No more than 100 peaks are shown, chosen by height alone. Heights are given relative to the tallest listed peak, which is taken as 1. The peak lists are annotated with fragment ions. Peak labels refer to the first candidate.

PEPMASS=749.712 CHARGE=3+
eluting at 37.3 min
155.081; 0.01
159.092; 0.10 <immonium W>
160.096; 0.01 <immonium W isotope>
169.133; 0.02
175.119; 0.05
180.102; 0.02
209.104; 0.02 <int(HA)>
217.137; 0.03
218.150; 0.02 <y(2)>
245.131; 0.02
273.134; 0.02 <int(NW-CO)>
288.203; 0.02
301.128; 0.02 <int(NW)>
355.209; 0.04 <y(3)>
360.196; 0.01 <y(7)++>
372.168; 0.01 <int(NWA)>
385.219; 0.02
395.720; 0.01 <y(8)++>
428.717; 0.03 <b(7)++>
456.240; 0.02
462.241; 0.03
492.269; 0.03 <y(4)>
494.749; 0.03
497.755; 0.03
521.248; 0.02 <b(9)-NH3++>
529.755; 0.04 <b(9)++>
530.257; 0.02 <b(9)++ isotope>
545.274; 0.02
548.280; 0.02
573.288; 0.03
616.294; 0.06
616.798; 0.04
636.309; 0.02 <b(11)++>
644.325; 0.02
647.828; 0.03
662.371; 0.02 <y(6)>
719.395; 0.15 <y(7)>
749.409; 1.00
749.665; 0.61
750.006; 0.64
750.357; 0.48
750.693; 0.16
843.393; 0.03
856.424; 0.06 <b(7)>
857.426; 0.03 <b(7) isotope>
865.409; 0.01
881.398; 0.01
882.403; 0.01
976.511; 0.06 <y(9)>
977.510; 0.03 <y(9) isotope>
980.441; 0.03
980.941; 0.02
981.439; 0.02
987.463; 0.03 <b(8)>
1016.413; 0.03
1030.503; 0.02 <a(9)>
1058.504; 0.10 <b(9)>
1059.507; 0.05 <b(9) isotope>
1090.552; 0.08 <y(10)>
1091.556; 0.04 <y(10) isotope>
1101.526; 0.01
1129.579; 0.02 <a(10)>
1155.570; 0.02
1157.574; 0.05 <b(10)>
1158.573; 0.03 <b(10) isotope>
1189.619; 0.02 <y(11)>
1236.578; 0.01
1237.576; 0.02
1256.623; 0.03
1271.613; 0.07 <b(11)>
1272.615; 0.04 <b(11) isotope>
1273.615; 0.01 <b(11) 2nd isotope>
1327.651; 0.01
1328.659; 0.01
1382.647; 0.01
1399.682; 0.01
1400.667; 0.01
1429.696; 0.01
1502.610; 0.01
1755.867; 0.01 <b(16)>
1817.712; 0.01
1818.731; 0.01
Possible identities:
  LNRQQTDMAVNWAGGLHHAK [0.99]
Mods: none | Molecular formula: C96H151N33O28S | Calculated mass: 2246.1127 Da | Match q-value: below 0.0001 | Neutral mass: 2246.114 Da | Order taken from the database: L1-D7, G15-L16, A19-K20

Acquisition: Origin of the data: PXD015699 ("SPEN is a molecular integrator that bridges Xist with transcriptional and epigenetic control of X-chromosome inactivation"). Organism(s): Mus musculus. Sample details: material: nuclear extract; extract: GFP-trap immunoprecipitate. The peptides result from digestion with trypsin. Acquisition details: instrument Q Exactive HF-X, fragmentation HCD.